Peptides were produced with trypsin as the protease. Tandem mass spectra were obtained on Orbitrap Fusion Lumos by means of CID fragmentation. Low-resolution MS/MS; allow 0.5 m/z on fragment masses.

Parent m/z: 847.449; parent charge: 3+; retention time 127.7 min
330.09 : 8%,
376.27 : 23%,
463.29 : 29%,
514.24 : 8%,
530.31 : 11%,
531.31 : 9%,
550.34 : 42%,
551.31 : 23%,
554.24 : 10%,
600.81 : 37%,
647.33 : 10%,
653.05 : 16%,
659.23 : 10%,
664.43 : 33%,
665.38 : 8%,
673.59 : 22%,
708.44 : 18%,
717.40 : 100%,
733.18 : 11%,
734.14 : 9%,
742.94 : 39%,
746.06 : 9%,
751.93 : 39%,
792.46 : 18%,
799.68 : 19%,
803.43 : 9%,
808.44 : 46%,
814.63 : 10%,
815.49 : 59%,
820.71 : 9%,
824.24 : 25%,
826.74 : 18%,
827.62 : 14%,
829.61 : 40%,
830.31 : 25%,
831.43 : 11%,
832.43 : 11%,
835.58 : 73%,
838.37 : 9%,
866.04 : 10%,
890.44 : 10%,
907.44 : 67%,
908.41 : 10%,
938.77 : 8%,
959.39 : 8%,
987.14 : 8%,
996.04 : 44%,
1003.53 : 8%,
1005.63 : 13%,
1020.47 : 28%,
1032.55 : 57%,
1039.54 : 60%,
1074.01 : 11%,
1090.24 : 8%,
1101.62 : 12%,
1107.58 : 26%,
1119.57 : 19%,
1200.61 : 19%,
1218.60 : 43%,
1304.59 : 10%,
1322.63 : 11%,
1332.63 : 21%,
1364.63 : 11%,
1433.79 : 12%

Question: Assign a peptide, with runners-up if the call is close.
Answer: [TMT6plex]-WTTVDSISVNTSLDQNSSK[TMT6plex] (confidence 0.99)

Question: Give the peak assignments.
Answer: 376.27 y1, 463.29 y2, 550.34 y3, 664.43 y4, 792.46 y5, 907.44 y6, 1020.47 y7, 1107.58 y8, 554.24 y8²⁺, 1322.63 y10, 1032.55 b7, 1119.57 b8, 1218.60 b9, 1332.63 b10, 1433.79 b11, 938.77 b15²⁺, 996.04 b16²⁺, 1039.54 b17²⁺, 647.33 y4-NH3, 890.44 y6-NH3, 746.06 y12-H2O²⁺, 1101.62 b8-H2O, 1200.61 b9-H2O, 600.81 b9-H2O²⁺, 708.44 b11-H2O²⁺, 751.93 b12-H2O²⁺, 808.44 b13-H2O²⁺, 866.04 b14-H2O²⁺, 987.14 b16-H2O²⁺, 1074.01 b18-H2O²⁺, 717.40 b4 or b11²⁺, 665.38 y4 M+1, 908.41 y6 M+1